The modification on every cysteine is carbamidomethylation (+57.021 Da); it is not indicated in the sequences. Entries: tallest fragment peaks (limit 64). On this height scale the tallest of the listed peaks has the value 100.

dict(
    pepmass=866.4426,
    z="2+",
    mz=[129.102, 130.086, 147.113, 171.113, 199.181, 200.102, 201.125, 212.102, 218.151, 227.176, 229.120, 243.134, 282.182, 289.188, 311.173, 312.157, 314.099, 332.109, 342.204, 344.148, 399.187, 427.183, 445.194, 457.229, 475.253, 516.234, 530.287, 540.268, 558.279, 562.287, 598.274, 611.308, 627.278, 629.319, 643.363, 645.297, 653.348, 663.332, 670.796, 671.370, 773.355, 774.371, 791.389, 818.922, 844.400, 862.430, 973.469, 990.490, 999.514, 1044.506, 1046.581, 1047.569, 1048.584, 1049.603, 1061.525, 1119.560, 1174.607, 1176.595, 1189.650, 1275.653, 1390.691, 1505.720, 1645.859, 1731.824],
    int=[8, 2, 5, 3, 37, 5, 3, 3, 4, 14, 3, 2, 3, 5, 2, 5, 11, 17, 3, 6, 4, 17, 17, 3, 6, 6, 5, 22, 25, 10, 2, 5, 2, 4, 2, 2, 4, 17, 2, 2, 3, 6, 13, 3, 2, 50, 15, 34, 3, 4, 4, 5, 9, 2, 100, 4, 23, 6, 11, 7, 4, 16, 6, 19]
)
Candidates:
1. LIDDTIAQAQTSGEAAK (confidence 0.99)
Modified residues: none
Chemical formula: C72H122N20O29
Error: +1.1 ppm
Cleavages seen: 14 of 16
Protein: Amino acid ABC transporter substrate-binding protein (HWQ14_21135, A0A7H8UJT6)
Protein positions: 247-263
Neutral mass: 1730.871 Da
Order taken from the database: G13-E14
Marked peaks: 129.10 -> y1-H2O, 130.09 -> y1-NH3, 147.11 -> y1, 199.18 -> a2, 200.10 -> int. AQ, 201.13 -> y2-NH3, 218.15 -> y2, 227.18 -> b2, 229.12 -> int. ID, 289.19 -> y3, 314.10 -> int. DDT-H2O, 332.11 -> int. DDT, 342.20 -> b3, 344.15 -> int. IDD, 445.19 -> int. IDDT, 457.23 -> b4, 475.25 -> y5, 530.29 -> a5, 540.27 -> b5-H2O, 558.28 -> b5, 562.29 -> y6, 653.35 -> b6-H2O, 663.33 -> y7, 671.37 -> b6, 774.37 -> y8-NH3, 791.39 -> y8, 862.43 -> y9, 973.47 -> y10-NH3, 990.49 -> y10, 1044.51 -> y11-NH3, 1061.53 -> y11, 1174.61 -> y12, 1275.65 -> y13, 1390.69 -> y14, 1505.72 -> y15

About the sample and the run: The biological source of the sample is Enterobacter cloacae. Experimental condition: strain: ATCC 23355; material: cell lysate; extract: streptavidin enrichment of click-labelled proteins. Digestion of the proteins employed trypsin. MS/MS acquired on Q Exactive Plus. The software merged each recognised isotope cluster into one peak at charge 1.